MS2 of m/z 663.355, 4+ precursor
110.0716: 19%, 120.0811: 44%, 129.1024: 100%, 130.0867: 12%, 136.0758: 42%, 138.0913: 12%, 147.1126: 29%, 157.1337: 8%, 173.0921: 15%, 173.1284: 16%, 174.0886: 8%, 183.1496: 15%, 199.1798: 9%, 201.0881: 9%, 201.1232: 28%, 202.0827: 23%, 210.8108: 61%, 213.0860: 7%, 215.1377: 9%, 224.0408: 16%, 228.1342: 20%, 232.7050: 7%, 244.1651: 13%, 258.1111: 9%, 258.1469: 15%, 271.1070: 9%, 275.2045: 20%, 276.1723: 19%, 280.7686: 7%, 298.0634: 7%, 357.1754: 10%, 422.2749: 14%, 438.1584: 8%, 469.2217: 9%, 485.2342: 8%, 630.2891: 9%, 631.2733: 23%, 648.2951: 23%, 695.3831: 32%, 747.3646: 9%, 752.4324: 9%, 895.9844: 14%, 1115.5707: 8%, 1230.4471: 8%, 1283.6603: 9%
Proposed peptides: {"QELNYVLSNSLGFGGHNATLIFKK": "high"}
Formula: C121H188N32O35
Monoisotopic mass: 2649.3915 Da
Matched intensity: 52%
Neutral mass: 2649.391 Da
Residues whose order the peaks leave open: Q1-E2, L3-N4, S8-L11, G12-I21
Ions assigned:
  147.1126 y(1)
  275.2045 y(2)
  422.2749 y(3)
  695.3831 y(13)²⁺
  895.9844 y(17)²⁺
  258.1111 b(2)
  485.2342 b(4)
  648.2951 b(5)
  747.3646 b(6)
  129.1024 y(1)-H2O
  130.0867 y(1)-NH3
  630.2891 b(5)-H2O
  631.2733 b(5)-NH3
  357.1754 internal ELN
  110.0716 imm(H)
  120.0811 imm(F)
  136.0758 imm(Y)

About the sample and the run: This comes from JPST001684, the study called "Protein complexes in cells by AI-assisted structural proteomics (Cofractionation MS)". The sample was obtained from Bacillus subtilis subsp. subtilis str. 168. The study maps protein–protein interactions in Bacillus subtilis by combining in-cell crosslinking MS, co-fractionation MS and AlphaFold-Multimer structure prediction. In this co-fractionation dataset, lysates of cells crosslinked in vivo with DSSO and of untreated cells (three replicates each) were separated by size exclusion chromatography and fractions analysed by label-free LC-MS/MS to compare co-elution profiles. Recorded for this sample: strain: 168. Enzyme used for proteolysis: trypsin. Acquired on Q Exactive.